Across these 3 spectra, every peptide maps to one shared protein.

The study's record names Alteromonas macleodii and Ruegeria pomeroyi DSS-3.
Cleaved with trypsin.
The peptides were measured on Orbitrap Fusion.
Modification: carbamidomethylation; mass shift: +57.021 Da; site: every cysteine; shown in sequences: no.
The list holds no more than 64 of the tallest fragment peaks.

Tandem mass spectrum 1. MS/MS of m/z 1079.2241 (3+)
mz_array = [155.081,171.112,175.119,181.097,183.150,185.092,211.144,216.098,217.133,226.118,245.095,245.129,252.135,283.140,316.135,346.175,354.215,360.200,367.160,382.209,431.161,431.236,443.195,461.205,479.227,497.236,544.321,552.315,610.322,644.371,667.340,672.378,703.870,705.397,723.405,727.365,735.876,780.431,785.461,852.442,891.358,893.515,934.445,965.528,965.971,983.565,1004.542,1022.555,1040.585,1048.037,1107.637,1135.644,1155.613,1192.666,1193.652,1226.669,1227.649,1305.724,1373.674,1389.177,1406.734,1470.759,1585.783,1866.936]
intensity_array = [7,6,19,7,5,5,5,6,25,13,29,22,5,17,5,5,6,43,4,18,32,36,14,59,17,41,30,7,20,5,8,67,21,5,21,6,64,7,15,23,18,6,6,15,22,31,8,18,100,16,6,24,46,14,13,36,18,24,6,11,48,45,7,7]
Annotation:
mz,ion
175.119,y1 +R
360.200,y3 +GQ
431.236,y4 +A
544.321,y5 +L
672.378,y6 +Q
785.461,y7 +I
983.565,y9 +PT
1040.585,y10 +G
1155.613,y11 +D
1226.669,y12 +A
1373.674,y13 +M[Oxidation]
1470.759,y14 +P
735.876,y14 2+
1585.783,y15 +D
965.971,y18 2+ +PFT
171.112,b2 +GL
552.315,b7
667.340,b8 +D
780.431,b9 +I
893.515,b10 +I
1022.555,b11 +E
1135.644,b12 +L
1192.666,b13 +G
1305.724,b14 +L
1406.734,y14-CH4SO
703.870,y14-CH4SO 2+
727.365,y14-NH3 2+
1866.936,y18-CH4SO
1004.542,b11-H2O
1107.637,a12
155.081,internal-PG
183.150,internal-LP-CO
211.144,internal-LP
217.133,internal-PF-CO
226.118,internal-PGA
245.095,internal-PM[Oxidation]
245.129,internal-PF
283.140,internal-PGAG
316.135,internal-PM[Oxidation]A
346.175,internal-PFT
382.209,internal-PGAGV
431.161,internal-DPM[Oxidation]A
461.205,internal-PFTD
497.236,internal-PGAGVD
Sequence: GLPGAGVDIIELGLPFTDPM[Oxidation]ADGPTIQLAGQR
Chance of being right: 0.99
Alternative assignments: none close

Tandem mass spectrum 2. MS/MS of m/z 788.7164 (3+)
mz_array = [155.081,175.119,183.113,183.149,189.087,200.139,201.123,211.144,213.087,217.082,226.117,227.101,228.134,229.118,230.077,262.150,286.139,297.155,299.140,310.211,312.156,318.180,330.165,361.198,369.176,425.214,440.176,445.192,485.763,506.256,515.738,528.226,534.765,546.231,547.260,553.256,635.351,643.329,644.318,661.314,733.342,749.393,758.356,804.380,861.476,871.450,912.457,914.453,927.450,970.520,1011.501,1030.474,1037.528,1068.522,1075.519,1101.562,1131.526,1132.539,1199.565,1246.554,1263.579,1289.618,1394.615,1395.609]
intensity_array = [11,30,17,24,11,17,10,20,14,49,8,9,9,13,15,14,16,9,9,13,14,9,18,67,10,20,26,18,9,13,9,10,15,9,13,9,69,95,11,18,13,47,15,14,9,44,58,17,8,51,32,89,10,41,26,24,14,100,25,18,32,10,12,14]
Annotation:
mz,ion
175.119,y1 +R
262.150,y2 +S
425.214,y3 +Y
635.351,y5 +PI
318.180,y5 2+
749.393,y6 +N
912.457,y7 +Y
1075.519,y8 +Y
1132.539,y9 +G
1263.579,y10 +M
1394.615,y11 +M
661.314,b6
871.450,b8 +PI
970.520,b9 +V
485.763,b9 2+
1101.562,b10 +M
1289.618,b12 +MG
1246.554,y10-NH3
183.149,internal-PI-CO
189.087,internal-TD-CO
211.144,internal-PI
217.082,internal-TD
230.077,internal-DN
310.211,internal-PIV
1395.609,y11 isotope
Sequence: KTDNTTPIVMMGYYNPIYSR
Chance of being right: 0.99
Alternative assignments: none close

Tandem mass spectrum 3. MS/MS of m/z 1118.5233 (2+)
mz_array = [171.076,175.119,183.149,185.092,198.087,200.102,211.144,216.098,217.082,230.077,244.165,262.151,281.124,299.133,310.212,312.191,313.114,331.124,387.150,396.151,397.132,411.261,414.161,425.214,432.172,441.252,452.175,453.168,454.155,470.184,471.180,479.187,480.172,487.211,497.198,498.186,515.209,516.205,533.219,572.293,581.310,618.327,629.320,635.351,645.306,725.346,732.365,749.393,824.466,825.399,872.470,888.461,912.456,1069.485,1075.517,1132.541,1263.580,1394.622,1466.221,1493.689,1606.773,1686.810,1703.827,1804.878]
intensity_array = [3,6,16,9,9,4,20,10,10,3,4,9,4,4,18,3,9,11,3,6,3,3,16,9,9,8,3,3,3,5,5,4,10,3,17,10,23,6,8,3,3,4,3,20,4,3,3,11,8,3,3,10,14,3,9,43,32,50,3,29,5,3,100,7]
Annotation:
mz,ion
175.119,y1 +R
262.151,y2 +S
425.214,y3 +Y
635.351,y5 +PI
749.393,y6 +N
912.456,y7 +Y
1075.517,y8 +Y
1132.541,y9 +G
1263.580,y10 +M
1394.622,y11 +M
1493.689,y12 +V
1606.773,y13 +I
1703.827,y14 +P
1804.878,y15 +T
217.082,b2 +TD
331.124,b3 +N
432.172,b4 +T
533.219,b5 +T
618.327,y5-NH3
732.365,y6-NH3
1686.810,y14-NH3
313.114,b3-H2O
414.161,b4-H2O
515.209,b5-H2O
725.346,b7-H2O
825.399,b8-NH3
183.149,internal-PI-CO
198.087,internal-NT-H2O
211.144,internal-PI
216.098,internal-NT
230.077,internal-DN
310.212,internal-PIV
312.191,internal-TPI
411.261,internal-TPIV
441.252,internal-PIVM
572.293,internal-PIVMM
Sequence: TDNTTPIVMMGYYNPIYSR
Chance of being right: 0.99
Alternative assignments: none close

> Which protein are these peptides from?
Tryptophan synthase alpha chain (trpA, Q5LV87, Ruegeria pomeroyi).

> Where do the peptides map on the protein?
GLPGAGVDIIELGLPFTDPMADGPTIQLAGQR (39-70), KTDNTTPIVMMGYYNPIYSR (90-109), TDNTTPIVMMGYYNPIYSR (91-109).

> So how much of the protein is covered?
52 out of 263 residues (20%).